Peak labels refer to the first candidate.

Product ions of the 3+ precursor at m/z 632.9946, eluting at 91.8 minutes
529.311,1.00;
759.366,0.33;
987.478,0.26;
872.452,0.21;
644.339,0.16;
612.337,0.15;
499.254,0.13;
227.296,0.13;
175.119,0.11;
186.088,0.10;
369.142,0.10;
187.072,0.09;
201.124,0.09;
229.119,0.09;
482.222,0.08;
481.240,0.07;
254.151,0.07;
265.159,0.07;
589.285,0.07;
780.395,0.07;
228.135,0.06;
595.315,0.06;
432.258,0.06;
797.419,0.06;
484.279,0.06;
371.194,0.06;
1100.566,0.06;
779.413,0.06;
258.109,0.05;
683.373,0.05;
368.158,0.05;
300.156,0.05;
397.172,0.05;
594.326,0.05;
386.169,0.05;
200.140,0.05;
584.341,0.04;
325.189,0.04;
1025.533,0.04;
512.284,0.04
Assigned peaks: y1 +R = 175.12, y4 +SAV = 432.26, y5 +P = 529.31, y5^2+ = 265.16, y6 +D = 644.34, y7 +D = 759.37, y8 +L = 872.45, y9 +D = 987.48, y10 +L = 1100.57, b4 = 386.17, b5 +L = 499.25, b6 +I = 612.34, b7 +A = 683.37, b8 +N = 797.42, b10 +LD = 1025.53, y5-NH3 = 512.28, b4-H2O = 368.16, b4-NH3 = 369.14, b5-H2O = 481.24, b5-NH3 = 482.22, b6-H2O = 594.33, b6-NH3 = 595.32, b8-H2O = 779.41, b8-NH3 = 780.40, a6 = 584.34, internal-AN = 186.09, internal-GE = 187.07, internal-NL-CO = 200.14, internal-LD-CO = 201.12, internal-NL = 228.14, internal-LD = 229.12, internal-AGE = 258.11, internal-GEL = 300.16, internal-AGEL = 371.19
Best match: QAGELIANLDLDDPSAVR
Estimated confidence: very strong
Mods: none
Monoisotopic mass: 1895.9589 Da
Error: +1.6 ppm
Measured neutral mass: 1895.962 Da
Cleavage: one end was not made by the enzyme

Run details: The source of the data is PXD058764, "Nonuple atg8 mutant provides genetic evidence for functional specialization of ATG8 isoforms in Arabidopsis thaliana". Taxon: Arabidopsis thaliana. The study tests whether the nine ATG8 isoforms of Arabidopsis thaliana have specialised functions, using a nonuple atg8 mutant complemented with single isoforms. Proximity labelling proteomics (TurboID fused to ATG8A or ATG8H, with TurboID alone as control) in seedlings under nitrogen starvation or control medium identifies isoform-specific interactors. Sample conditions: strain: Col-0; material: seedlings, 7-day-old; extract: streptavidin pull-down of biotinylated proteins, on-bead trypsin digest. Protein digestion was performed with trypsin. Precursors were fragmented using HCD; instrument: Orbitrap Exploris 480.